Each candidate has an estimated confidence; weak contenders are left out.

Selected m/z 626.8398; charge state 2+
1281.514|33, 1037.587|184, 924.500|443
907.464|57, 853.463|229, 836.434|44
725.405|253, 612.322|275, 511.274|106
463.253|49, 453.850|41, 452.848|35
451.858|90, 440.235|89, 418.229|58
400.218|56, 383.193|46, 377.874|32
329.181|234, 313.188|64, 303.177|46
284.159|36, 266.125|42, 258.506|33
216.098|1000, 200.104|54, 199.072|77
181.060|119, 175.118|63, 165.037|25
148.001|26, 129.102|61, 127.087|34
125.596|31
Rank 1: SQIAQLTAHQR (confidence 99%)
Modified residues: none
Molecular formula: C52H89N19O17
Calculated monoisotopic mass: 1251.6684 Da
Share of listed intensity explained: 84%
Annotated peaks: 175.118 is y_1 | 199.072 is b_2-NH3 | 200.104 is internal AQ | 216.098 is b_2 | 266.125 is internal HQ | 303.177 is y_2 | 313.188 is internal QIA | 329.181 is b_3 | 383.193 is b_4-NH3 | 400.218 is b_4 | 418.229 is y_7-H2O^2+ | 440.235 is y_3 | 511.274 is y_4 | 612.322 is y_5 | 725.405 is y_6 | 836.434 is y_7-NH3 | 853.463 is y_7 | 907.464 is y_8-NH3 | 924.500 is y_8 | 1037.587 is y_9

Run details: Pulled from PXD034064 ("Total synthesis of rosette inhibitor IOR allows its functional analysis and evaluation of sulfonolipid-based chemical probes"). Photoaffinity probe (7.5 µM) labelling with UV crosslinking, then click chemistry to biotin-TAMRA. Streptavidin enrichment with on-bead trypsin/Lys-C digestion, or in-gel digestion. Nano-LC on a 50 cm C18 column, DDA on Q Exactive Plus/HF. Cleavage enzyme: trypsin.